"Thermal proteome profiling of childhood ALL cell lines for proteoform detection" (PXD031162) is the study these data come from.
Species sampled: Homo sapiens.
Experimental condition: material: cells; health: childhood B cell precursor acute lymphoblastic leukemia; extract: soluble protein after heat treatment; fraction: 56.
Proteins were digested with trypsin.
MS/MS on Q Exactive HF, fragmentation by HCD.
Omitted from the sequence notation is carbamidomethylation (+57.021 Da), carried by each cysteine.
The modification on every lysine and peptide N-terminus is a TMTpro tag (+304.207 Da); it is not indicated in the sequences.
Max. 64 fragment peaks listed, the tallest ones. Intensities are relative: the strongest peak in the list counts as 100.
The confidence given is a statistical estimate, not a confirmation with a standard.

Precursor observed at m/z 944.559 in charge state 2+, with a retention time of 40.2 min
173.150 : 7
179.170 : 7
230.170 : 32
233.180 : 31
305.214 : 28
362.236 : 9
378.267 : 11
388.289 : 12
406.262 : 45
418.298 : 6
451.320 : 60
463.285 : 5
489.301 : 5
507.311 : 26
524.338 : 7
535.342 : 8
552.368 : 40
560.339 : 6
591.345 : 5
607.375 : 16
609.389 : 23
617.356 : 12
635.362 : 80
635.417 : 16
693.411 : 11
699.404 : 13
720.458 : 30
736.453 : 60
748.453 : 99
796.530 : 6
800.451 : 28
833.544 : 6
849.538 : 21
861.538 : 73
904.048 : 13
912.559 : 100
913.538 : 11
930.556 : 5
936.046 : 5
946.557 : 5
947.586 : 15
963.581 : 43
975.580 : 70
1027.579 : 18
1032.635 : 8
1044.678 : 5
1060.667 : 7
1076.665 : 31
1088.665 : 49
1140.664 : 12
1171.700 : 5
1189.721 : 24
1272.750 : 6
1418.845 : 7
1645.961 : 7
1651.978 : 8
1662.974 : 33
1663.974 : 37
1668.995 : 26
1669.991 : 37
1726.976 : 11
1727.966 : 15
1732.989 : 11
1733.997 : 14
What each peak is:
- 451.320: y1
- 552.368: y2
- 699.404: y3
- 800.451: y4
- 913.538: y5
- 1027.579: y6
- 1140.664: y7
- 406.262: b1
- 507.311: b2
- 748.453: b4
- 861.538: b5
- 975.580: b6
- 1088.665: b7
- 1189.721: b8
- 535.342: y2-NH3
- 736.453: y4-CH4SO
- 849.538: y5-CH4SO
- 963.581: y6-CH4SO
- 1076.665: y7-CH4SO
- 489.301: b2-H2O
- 617.356: b3-H2O
- 1171.700: b8-H2O
- 1272.750: b9-CH4SO
- 378.267: a1
- 607.375: a3
- 720.458: a4
- 833.544: a5
- 947.586: a6
- 1060.667: a7
- 912.559: precursor-CH4SO^2
- 936.046: precursor-NH3^2
- 305.214: cleaved tag
Potential peptides: {"TTQIINITM(ox)TK": "99%"}
Calculated mass: 1887.0996 Da
Matched intensity: 66%
Backbone bonds with an ion: 9 of 10
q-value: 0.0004